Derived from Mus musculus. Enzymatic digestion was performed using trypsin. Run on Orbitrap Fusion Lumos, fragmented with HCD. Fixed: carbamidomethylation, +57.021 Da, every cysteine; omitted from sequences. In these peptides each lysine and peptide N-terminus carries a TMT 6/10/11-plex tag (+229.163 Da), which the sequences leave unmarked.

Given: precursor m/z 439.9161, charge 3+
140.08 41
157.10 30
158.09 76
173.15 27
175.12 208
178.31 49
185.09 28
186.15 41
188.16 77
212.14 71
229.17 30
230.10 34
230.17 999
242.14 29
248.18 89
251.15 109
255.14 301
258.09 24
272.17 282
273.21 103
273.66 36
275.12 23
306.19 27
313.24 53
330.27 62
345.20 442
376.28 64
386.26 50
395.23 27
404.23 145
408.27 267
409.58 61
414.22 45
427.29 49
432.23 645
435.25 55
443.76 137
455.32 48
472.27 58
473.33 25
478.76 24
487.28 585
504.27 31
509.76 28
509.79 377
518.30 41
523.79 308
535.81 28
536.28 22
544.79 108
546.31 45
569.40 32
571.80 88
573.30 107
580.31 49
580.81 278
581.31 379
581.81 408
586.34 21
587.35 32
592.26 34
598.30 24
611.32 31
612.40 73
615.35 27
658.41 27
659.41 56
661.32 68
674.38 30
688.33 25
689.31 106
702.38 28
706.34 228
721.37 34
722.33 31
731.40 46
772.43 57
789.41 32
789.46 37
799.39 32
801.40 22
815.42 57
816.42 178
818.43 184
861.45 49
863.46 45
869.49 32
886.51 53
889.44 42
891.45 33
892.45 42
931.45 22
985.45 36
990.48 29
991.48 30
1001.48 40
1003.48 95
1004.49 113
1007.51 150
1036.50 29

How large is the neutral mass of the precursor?
1316.726 Da, found by subtracting 1.00728 from the m/z and multiplying the difference by 3.

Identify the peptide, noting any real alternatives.
* DSPCKPR (0.99)

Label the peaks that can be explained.
158.09,y1-NH3
175.12,y1
230.17,whole tag
255.14,y2-NH3
272.17,y2
345.20,b1
395.23,y4++
404.23,a2
414.22,b2-H2O
432.23,b2
435.25,y5-NH3++
443.76,y5++
478.76,y6-NH3++
487.28,y6++
523.79,b5++
612.40,y3-NH3
615.35,internal-PCK
661.32,a4
689.31,b4
702.38,internal-SPCK
772.43,y4-NH3
789.46,y4
869.49,y5-NH3
886.51,y5

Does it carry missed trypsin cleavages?
None present.

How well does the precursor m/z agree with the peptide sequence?
Using the theoretical m/z of 439.9165, one obtains an error of -0.9 ppm.